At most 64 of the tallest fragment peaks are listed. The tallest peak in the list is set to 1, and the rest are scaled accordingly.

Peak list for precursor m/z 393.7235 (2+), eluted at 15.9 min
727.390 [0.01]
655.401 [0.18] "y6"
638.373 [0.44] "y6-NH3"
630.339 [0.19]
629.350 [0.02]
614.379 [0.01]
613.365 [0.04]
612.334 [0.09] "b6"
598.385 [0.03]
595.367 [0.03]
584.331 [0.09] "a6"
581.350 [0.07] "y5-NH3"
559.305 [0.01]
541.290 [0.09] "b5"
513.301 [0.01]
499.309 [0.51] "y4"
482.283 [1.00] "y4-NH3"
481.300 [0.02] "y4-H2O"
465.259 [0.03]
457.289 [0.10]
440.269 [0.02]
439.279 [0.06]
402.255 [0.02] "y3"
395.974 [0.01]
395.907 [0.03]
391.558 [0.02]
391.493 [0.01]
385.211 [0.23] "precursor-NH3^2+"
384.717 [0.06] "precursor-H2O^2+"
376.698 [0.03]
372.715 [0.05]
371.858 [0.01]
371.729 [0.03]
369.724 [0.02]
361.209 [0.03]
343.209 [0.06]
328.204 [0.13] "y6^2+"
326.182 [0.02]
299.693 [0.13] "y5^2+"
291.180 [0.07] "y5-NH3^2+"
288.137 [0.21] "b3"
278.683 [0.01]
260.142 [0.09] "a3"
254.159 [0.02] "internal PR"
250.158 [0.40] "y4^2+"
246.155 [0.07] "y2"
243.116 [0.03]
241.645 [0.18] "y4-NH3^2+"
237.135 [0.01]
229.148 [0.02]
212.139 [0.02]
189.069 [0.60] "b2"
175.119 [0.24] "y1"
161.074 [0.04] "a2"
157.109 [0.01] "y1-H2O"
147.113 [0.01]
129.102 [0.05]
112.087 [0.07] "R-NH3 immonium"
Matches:
1) MGVPRAR (0.99)
Modifications: none
Formula: C32H59N13O8S
Error: -0.7 ppm
Explained intensity: 83%
Bonds covered: 6 of 6
Residues whose order the peaks leave open: none

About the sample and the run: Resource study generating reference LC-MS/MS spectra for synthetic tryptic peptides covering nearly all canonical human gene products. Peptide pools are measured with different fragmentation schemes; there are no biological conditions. Peptides were fragmented with HCD. Source: synthetic peptides.